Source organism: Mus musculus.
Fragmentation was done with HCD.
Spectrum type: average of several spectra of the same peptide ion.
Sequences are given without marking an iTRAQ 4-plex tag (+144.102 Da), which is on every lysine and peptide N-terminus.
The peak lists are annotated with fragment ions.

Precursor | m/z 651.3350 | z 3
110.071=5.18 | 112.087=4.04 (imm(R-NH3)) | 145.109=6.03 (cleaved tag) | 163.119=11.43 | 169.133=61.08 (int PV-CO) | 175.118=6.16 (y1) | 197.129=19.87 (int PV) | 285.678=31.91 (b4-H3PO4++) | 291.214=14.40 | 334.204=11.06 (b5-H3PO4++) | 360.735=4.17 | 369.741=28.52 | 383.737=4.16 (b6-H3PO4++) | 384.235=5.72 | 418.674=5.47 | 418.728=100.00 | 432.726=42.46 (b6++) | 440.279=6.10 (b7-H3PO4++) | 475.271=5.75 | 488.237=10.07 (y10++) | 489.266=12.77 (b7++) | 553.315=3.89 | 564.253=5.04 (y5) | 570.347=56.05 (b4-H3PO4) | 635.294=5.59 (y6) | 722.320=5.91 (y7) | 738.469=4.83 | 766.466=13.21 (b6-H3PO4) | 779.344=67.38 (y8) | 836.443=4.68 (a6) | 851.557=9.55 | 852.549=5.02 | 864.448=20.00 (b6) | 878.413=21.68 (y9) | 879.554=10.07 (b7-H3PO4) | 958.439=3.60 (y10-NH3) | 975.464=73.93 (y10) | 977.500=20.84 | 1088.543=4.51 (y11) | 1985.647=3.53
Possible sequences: {"IRSS[Phospho]PVLPVGSAMNGSR": "80%", "IRS[Phospho]SPVLPVGSAMNGSR": "15%"}
The doubt is over which residue is modified.
Source protein: Zinc finger E-box-binding homeobox 1 (Zeb1, Q64318)